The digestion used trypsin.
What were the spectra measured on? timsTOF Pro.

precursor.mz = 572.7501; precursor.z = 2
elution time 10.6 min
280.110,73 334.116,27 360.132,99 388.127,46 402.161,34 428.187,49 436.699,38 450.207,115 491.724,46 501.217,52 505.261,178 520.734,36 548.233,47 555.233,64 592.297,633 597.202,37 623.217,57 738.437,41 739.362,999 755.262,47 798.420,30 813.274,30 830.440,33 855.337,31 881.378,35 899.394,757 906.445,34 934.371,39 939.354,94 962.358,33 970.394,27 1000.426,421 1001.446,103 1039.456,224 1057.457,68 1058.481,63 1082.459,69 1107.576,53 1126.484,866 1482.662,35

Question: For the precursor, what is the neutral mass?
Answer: 1143.486 Da, where the mass equals 2 times (m/z − 1.00728).

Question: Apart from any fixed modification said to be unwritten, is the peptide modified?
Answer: Yes, record carbamidomethylation on C4.

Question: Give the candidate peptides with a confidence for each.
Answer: SGTC(cam)FSSDGVK
Match confidence: confident
Alternatives: none found

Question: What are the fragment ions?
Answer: b4-H2O (388.127), y8²⁺ (450.207), y9-H2O²⁺ (491.724), y5 (505.261), y6 (592.297), y7 (739.362), y8-H2O (881.378), y8 (899.394), y9 (1000.426), y10-H2O (1039.456), y10 (1057.457)